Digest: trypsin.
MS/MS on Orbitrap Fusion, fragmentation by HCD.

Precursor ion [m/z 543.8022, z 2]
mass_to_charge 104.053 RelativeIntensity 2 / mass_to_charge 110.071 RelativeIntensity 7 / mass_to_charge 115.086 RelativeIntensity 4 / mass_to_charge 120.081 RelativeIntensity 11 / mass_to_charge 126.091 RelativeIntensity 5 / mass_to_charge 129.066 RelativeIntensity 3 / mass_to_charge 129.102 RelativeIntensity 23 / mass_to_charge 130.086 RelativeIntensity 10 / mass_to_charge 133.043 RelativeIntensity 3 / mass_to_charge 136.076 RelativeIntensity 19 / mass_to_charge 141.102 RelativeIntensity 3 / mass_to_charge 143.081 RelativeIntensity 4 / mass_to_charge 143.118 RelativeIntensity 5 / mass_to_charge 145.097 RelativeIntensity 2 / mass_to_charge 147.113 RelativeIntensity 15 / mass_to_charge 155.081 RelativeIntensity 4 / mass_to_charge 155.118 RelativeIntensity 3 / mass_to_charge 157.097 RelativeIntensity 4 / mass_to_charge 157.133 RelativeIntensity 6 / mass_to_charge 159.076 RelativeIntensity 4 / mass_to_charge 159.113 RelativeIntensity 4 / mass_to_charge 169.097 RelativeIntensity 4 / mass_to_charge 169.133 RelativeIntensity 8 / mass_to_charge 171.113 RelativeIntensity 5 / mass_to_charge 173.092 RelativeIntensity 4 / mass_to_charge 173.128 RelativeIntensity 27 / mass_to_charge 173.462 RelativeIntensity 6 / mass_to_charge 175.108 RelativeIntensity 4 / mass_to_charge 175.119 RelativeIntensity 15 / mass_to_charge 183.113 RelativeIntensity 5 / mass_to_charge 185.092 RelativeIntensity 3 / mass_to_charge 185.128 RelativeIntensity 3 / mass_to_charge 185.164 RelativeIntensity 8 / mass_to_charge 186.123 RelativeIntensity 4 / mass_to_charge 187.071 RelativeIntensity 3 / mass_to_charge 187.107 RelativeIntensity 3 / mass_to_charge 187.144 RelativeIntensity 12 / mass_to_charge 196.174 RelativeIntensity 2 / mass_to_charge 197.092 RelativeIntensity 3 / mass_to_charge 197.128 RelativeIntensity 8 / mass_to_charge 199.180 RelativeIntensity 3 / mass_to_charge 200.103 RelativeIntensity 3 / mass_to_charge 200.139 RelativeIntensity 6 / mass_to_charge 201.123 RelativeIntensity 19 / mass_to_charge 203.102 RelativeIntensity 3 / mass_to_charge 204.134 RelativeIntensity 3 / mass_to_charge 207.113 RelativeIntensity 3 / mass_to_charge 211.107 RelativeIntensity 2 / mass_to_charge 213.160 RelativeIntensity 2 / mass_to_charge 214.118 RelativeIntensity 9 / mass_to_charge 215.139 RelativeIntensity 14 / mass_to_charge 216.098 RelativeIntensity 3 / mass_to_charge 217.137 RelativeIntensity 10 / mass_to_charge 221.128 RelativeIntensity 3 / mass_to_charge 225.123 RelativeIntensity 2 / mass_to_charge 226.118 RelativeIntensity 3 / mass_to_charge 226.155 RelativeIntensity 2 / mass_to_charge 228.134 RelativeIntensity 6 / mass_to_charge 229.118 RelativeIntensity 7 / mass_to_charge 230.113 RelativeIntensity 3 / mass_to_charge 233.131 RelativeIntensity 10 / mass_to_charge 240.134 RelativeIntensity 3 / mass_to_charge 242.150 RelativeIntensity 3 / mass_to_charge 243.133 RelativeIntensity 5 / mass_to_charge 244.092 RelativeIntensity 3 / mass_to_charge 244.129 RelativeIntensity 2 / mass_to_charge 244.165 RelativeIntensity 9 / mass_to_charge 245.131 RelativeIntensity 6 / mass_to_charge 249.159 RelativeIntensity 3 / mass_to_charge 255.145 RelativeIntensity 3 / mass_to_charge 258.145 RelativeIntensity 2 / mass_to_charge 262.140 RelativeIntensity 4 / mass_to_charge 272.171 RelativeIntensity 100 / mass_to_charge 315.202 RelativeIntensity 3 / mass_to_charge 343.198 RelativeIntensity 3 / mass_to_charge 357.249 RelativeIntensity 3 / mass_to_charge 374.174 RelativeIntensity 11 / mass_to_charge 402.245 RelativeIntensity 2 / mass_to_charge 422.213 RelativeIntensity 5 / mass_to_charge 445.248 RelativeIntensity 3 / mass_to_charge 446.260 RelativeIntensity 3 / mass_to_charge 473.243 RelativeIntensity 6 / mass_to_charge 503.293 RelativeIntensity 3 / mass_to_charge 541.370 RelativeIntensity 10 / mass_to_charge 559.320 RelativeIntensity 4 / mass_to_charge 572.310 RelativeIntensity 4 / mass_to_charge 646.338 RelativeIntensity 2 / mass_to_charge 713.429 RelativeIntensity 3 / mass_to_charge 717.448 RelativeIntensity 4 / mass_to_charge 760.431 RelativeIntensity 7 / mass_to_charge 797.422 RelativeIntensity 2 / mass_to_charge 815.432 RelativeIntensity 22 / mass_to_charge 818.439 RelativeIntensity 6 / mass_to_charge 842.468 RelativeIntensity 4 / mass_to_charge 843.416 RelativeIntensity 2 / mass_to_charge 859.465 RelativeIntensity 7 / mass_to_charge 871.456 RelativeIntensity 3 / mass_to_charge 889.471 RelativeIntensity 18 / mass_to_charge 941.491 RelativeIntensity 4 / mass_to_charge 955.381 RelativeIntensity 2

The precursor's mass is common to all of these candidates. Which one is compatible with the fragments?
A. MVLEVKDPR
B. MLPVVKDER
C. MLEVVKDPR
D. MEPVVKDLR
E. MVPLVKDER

It's C: MLEVVKDPR. b and y ions matched in the spectrum: 5 for A, 3 for B, 9 for C, 1 for D and 1 for E.

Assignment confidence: 99%
Fragment ions:
y2	272.171
b7	815.432
y1	175.119
b3	374.174
a2	217.137
b4	473.243
b2	245.131
y7	842.468
b5	572.310
y2-17	255.145
a4	445.248
int. VKD	343.198
y6	713.429
b7-18	797.422
imm. M	104.053